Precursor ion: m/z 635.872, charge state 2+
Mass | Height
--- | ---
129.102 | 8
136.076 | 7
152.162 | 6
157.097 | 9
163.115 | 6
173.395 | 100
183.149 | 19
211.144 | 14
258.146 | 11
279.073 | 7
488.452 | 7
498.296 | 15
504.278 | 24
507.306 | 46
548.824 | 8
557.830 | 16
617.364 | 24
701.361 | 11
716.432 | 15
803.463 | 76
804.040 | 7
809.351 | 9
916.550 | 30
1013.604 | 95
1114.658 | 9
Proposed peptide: GVTPLSVLSELR (confident, 99%)
Modified residues: none | Molecular formula: C56H99N15O18 | Theoretical neutral mass: 1269.7293 Da | Matched intensity: 72% | Cleavages seen: 7 of 11 | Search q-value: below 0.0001 | From protein: Tryptophan synthase alpha chain (trpA, A0A0D8FRM7) | Position in protein: 71-82 | Taxon: Ferrimicrobium acidiphilum | Order not fixed by the main ion series: G1-V2, S9-R12
Marked peaks: 129.102 is a(2), 157.097 is b(2), 183.149 is int. PL-CO, 211.144 is int. PL, 258.146 is b(3), 498.296 is y(9)-H2O++, 504.278 is y(4), 507.306 is y(9)++, 548.824 is y(10)-H2O++, 557.830 is y(10)++, 617.364 is y(5), 716.432 is y(6), 803.463 is y(7), 916.550 is y(8), 1013.604 is y(9), 1114.658 is y(10)

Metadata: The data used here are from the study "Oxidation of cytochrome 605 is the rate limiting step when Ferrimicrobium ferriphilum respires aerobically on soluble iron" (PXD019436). In terms of species, the sample is from Ferrimicrobium acidiphilum DSM 19497. Experimental condition: run type: fraction series; strain: DSM 19497; material: cells; fraction: basic reverse phase fraction 01. The proteins had been digested by trypsin. Data were collected with HCD fragmentation on Orbitrap Fusion.